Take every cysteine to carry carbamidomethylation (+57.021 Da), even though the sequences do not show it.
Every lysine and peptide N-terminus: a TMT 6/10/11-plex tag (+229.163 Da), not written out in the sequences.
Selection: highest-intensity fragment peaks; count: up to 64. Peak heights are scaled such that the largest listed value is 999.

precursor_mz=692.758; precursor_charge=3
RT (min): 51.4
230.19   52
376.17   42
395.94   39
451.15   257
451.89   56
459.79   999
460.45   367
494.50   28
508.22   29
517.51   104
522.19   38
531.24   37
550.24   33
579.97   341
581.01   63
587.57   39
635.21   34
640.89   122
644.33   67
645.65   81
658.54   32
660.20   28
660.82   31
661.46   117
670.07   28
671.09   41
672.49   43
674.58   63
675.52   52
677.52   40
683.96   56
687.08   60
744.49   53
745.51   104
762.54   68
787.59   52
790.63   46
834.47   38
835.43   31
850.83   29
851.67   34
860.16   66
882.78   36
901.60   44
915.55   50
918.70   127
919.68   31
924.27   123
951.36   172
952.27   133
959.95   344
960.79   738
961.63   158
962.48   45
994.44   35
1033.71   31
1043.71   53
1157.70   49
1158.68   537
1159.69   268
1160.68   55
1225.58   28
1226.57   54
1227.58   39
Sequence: KAEGAQN(+0.98)QGKK
Match confidence: 0.99
Chemical formula: C79[13C]16H162N20[15N]4O26; Theoretical neutral mass: 2075.2510 Da; From protein: Ribosome-binding protein 1 (RRBP1, Q9P2E9); Species: Homo sapiens; Observed mass: 2075.252 Da; Residues whose order the peaks leave open: G4-A5
Annotation: 459.79 -> y4^2; 1158.68 -> b7; 579.97 -> b7^2; 1159.69 -> b7+i; 918.70 -> y4; 517.51 -> y5^2; 745.51 -> y10^2; 645.65 -> y8^2; 1043.71 -> b6; 787.59 -> b3; 915.55 -> b5; 790.63 -> y3; 901.60 -> y4-17; 672.49 -> b9^2; 376.17 -> y1; 587.57 -> b1; 658.54 -> b2; 919.68 -> y4+i; 1033.71 -> y5

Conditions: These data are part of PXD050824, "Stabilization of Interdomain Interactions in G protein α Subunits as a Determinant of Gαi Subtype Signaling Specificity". The sample originates from Homo sapiens. Proteolysis was carried out with trypsin. Spectra were recorded on Orbitrap Fusion using CID fragmentation. Fragment tolerance: 0.5 m/z.